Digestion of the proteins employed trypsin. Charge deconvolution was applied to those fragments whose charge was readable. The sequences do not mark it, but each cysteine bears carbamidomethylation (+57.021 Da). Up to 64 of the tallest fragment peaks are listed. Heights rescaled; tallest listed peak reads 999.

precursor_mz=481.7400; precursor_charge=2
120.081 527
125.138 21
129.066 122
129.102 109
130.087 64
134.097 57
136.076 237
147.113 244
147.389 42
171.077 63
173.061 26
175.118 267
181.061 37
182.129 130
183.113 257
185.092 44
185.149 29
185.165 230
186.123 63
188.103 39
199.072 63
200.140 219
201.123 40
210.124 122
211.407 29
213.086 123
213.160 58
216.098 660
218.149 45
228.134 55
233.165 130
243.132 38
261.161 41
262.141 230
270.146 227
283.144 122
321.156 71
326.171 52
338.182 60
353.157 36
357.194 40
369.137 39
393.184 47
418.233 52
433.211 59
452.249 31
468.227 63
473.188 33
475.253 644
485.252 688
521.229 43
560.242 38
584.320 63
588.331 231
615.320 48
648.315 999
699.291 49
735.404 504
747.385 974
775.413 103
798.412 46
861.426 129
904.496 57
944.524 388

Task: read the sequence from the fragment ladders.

Precursor record: m/z 481.7400 | charge 2+ | neutral mass 961.465 Da.

y series | from C-terminus | start H2O + H+ (19.018):
y1 175.118: +156.100 = R
y2 338.182: +163.064 = Y
y3 485.252: +147.070 = F
y4 648.315: +163.063 = Y
y5 747.385: +99.070 = V
y6 861.426: +114.041 = N
MH+ minus the last y ion: 101.05 = T

Matched peptide: TNVYFYR. Calculated mass: 961.466 Da.

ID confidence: high
Annotation: 175.118 (y1), 338.182 (y2), 485.252 (y3), 648.315 (y4), 747.385 (y5), 861.426 (y6), 216.098 (b2), 321.156 (y2-NH3), 468.227 (y3-NH3), 199.072 (b2-NH3), 188.103 (a2), 120.081 (imm F), 136.076 (imm Y)